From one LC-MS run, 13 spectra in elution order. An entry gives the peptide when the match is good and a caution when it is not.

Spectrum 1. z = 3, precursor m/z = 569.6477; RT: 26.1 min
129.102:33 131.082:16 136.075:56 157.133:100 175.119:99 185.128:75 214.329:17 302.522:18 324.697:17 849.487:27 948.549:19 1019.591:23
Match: LAAGTHHAVYTSPLLR
Reliability: 90%
Alternatives: none
Calculated mass: 1705.9264 Da | Matched intensity: 80% | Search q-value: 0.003
Annotation: 136.075 is Y immonium, 157.133 is a2, 175.119 is y1, 185.128 is b2, 849.487 is y7, 948.549 is y8, 1019.591 is y9

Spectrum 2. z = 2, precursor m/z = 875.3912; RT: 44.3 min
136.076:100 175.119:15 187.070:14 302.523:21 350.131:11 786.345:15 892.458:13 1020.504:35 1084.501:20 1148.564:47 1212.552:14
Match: GEYSTGAGAGIDVYSM(ox)R
Reliability: 90%
Alternatives: none
Calculated mass: 1748.7676 Da | Matched intensity: 89% | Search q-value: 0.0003
Annotation: 136.076 is Y immonium, 175.119 is y1, 187.070 is b2, 350.131 is b3, 786.345 is y6, 1020.504 is y10-CH4SO, 1084.501 is y10, 1148.564 is y12-CH4SO, 1212.552 is y12

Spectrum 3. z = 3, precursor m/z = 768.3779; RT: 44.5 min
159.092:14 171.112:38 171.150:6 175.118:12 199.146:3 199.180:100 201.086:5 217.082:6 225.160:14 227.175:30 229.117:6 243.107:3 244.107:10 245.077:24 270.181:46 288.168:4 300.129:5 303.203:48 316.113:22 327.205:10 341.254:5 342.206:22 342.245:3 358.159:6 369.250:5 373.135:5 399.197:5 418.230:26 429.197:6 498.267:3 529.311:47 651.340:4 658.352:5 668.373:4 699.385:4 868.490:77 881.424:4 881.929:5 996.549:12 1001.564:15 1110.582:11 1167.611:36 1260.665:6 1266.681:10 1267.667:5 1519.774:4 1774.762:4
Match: LLDEAGWEEGSDGIREKDGVK
Reliability: 90%
Alternatives: none
Calculated mass: 2302.1077 Da | Matched intensity: 39% | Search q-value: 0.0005
Annotation: 159.092 is W immonium, 199.180 is a2, 227.175 is b2, 303.203 is y3, 316.113 is int. DEA, 342.206 is b3, 358.159 is int. LDE, 373.135 is int. DEAG, 418.230 is y4, 429.197 is int. LDEA, 881.424 is y16²⁺, 881.929 is y16²⁺ 13C, 1260.665 is y12
Probably co-isolated: VAVVGNQPLEPSAVR, charge 2, m/z 768.43; its peaks: 171.112 is b2, 175.118 is y1, 270.181 is b3, 369.250 is b4, 529.311 is y5, 658.352 is y6, 668.373 is b7, 868.490 is y8, 996.549 is y9, 1167.611 is y11, 1266.681 is y12

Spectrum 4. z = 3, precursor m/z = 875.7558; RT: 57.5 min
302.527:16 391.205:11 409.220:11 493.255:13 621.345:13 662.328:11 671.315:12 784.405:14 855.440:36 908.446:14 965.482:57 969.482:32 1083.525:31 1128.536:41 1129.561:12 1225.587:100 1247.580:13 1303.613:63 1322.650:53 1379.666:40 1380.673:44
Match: GITHFDLANNYGPPYGSAEKNFGR
Reliability: 99%
Alternatives: none
Calculated mass: 2624.2408 Da | Matched intensity: 92% | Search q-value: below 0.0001
Annotation: 391.205 is b4-H2O, 409.220 is b4, 493.255 is y4, 621.345 is y5, 671.315 is b6, 784.405 is b7, 855.440 is b8, 908.446 is y8, 965.482 is y9, 969.482 is b9, 1083.525 is b10, 1128.536 is y10, 1225.587 is y11, 1303.613 is b12, 1322.650 is y12, 1379.666 is y13, 1380.673 is y13 13C

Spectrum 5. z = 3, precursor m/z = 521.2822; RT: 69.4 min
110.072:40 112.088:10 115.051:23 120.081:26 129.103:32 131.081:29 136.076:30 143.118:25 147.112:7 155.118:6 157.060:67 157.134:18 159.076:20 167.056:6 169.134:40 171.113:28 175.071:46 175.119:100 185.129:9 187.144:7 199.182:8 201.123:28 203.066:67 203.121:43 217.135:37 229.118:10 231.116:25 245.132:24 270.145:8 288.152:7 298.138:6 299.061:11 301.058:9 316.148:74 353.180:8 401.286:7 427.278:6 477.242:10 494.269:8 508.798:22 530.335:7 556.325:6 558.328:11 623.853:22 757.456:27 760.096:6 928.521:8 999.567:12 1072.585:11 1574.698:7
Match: SDLMVASALTELRR
Reliability: 90%
Alternatives: none
Calculated mass: 1560.8294 Da | Matched intensity: 36% | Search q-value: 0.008
Annotation: 112.088 is R-NH3 immonium, 175.071 is a2, 175.119 is y1, 203.066 is b2, 288.152 is a3, 298.138 is b3-H2O, 316.148 is b3, 427.278 is y3-NH3, 508.798 is y9²⁺, 556.325 is y4-NH3, 558.328 is y10²⁺, 623.853 is y11²⁺, 928.521 is y8-NH3, 999.567 is y9-NH3

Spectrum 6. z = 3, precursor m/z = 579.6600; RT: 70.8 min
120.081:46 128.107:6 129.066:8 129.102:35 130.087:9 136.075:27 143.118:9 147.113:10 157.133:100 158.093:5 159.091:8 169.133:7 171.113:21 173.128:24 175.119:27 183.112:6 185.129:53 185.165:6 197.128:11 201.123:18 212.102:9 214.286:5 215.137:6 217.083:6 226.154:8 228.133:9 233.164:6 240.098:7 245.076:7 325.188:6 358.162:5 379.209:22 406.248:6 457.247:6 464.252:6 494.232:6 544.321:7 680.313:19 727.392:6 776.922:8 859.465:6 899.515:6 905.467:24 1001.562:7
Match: ALVDIEIGDVRVPAGGR
Reliability: 45%
Alternatives: AIVDIEIGDVRVPAGGR 45%
These differ only by I and L, which have the same mass.
Annotation (best match): 157.133 is a2, 158.093 is y1-NH3, 175.119 is y1, 185.129 is b2, 325.188 is int. VPAG, 358.162 is int. DIE, 406.248 is y8²⁺, 457.247 is y5, 727.392 is y14²⁺, 776.922 is y15²⁺

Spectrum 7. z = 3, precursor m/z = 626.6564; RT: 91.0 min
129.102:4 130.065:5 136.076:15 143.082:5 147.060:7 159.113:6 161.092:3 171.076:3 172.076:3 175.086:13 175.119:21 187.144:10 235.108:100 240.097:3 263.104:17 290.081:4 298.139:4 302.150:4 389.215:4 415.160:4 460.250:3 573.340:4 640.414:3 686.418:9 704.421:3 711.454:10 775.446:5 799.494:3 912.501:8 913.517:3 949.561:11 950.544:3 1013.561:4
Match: DFTSVDTVTHALM(ox)VAVR
Reliability: 90%
Alternatives: none
Calculated mass: 1876.9353 Da | Matched intensity: 60% | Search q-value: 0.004
Annotation: 175.119 is y1, 235.108 is a2, 263.104 is b2, 640.414 is y6-CH4SO, 704.421 is y6, 711.454 is y7-CH4SO, 775.446 is y7, 912.501 is y8, 949.561 is y9-CH4SO, 1013.561 is y9
Probably co-isolated: QEAVFEDPYILIANQK, charge 3, m/z 626.66; its peaks: 389.215 is y3, 460.250 is y4, 573.340 is y5, 686.418 is y6

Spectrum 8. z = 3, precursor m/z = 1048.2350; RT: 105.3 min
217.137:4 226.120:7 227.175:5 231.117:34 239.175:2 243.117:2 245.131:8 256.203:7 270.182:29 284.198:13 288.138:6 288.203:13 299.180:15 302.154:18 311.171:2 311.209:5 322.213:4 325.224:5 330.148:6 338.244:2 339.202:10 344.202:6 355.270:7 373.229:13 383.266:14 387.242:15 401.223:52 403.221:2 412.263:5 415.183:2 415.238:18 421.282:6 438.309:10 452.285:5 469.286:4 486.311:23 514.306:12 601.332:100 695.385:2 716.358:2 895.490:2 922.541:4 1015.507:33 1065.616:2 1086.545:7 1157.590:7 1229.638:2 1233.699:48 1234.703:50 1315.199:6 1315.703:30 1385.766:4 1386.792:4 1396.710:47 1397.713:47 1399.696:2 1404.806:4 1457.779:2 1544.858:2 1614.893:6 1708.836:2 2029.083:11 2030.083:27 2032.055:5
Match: VMLGIPAGLLSGLGRPVDPAAAAPTTDPSELR
Reliability: 90%
Alternatives: none
Calculated mass: 3141.6856 Da | Matched intensity: 56% | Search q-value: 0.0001
Annotation: 226.120 is int. PAG, 231.117 is b2, 284.198 is int. LGI, 288.203 is y2, 302.154 is int. MLG, 311.171 is int. PAAA, 339.202 is int. GIPA, 344.202 is b3, 373.229 is a4, 401.223 is b4, 415.183 is int. PTTD, 415.238 is int. MLGI, 452.285 is int. PAGLL, 486.311 is a5, 514.306 is b5, 601.332 is y5, 716.358 is y6, 1015.507 is y9, 1086.545 is y10, 1157.590 is y11, 1315.199 is y27²⁺, 1396.710 is y14, 1397.713 is y14 13C

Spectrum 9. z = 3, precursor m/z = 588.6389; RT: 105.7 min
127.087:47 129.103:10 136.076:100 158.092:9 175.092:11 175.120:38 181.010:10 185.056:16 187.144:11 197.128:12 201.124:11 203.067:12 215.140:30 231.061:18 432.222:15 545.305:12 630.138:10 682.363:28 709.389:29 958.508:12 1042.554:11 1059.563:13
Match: DDLTLFTYLHLAADR
Reliability: 99%
Alternatives: none
Calculated mass: 1762.8890 Da | Matched intensity: 67% | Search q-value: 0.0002
Annotation: 136.076 is Y immonium, 158.092 is y1-NH3, 175.120 is y1, 187.144 is int. LT-CO, 197.128 is int. LT-H2O, 203.067 is a2, 215.140 is int. LT, 231.061 is b2, 432.222 is y4, 545.305 is y5, 682.363 is y6, 958.508 is y8, 1059.563 is y9

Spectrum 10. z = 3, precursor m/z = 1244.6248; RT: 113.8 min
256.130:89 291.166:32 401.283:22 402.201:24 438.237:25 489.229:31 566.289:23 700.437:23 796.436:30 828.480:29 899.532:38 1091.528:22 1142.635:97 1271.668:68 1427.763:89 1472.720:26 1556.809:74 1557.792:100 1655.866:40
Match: TTAQSLTSNWNDLATESGAKVEGVEGWAQAVELLR
Reliability: 90%
Alternatives: none
Calculated mass: 3730.8438 Da | Matched intensity: 71% | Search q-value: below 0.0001
Annotation: 256.130 is b3-H2O, 401.283 is y3, 402.201 is b4, 489.229 is b5, 700.437 is y6, 828.480 is y7, 899.532 is y8, 1142.635 is y10, 1271.668 is y11, 1427.763 is y13, 1556.809 is y14, 1655.866 is y15

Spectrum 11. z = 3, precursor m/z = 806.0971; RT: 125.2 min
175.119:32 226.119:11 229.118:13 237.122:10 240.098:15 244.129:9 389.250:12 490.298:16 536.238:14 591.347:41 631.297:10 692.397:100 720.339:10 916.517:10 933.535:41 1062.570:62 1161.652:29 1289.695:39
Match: IHAIGISLPGPVDISTGSVDQPSR
Reliability: 40%
Alternatives: none
Annotation: 175.119 is y1, 226.119 is int. GSV-H2O, 244.129 is int. GSV, 631.297 is y12²⁺, 692.397 is b7

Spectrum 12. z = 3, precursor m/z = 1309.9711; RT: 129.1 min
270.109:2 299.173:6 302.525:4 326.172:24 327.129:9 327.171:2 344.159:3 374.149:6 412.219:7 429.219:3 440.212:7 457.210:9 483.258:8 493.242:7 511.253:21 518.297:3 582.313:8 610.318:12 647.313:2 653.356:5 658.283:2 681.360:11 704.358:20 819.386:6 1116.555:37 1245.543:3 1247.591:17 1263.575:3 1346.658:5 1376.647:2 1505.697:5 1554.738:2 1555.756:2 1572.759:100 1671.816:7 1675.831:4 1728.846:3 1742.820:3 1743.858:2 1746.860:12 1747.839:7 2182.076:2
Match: GGMQPQSFSETLLEGLAPDGGLAVPEVMPTVDGETLER
Reliability: 90%
Alternatives: none
Calculated mass: 3926.8918 Da | Matched intensity: 79% | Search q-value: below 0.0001
Annotation: 270.109 is int. PDG, 299.173 is int. GGLA, 326.172 is int. VPE, 327.129 is int. PDGG, 374.149 is b4, 429.219 is int. VMPT, 440.212 is int. PDGGL, 457.210 is int. PEVM, 511.253 is int. PDGGLA, 518.297 is y4, 704.358 is y6, 819.386 is y7, 1116.555 is y10, 1245.543 is b12-H2O, 1247.591 is y11, 1263.575 is b12, 1346.658 is y12, 1376.647 is b13, 1505.697 is b14, 1554.738 is y14-H2O, 1555.756 is y14-NH3, 1572.759 is y14, 1671.816 is y15, 1675.831 is b16, 1728.846 is b17-H2O, 1746.860 is b17, 2182.076 is y21

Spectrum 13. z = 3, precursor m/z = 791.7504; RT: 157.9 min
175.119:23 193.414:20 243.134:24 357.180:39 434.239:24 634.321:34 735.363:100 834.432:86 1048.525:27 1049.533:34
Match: LENLIATIDGWVDVVTAEATSR
Reliability: 90%
Alternatives: none
Calculated mass: 2372.2224 Da | Matched intensity: 95% | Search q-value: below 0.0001
Annotation: 175.119 is y1, 243.134 is b2, 357.180 is b3, 434.239 is y4, 634.321 is y6, 735.363 is y7, 834.432 is y8, 1048.525 is y10, 1049.533 is y10 13C

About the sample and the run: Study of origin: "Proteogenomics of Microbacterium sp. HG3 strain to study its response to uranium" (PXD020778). The sample originates from Microbacterium sp. Proteins were digested with trypsin. These spectra were measured on Q Exactive HF.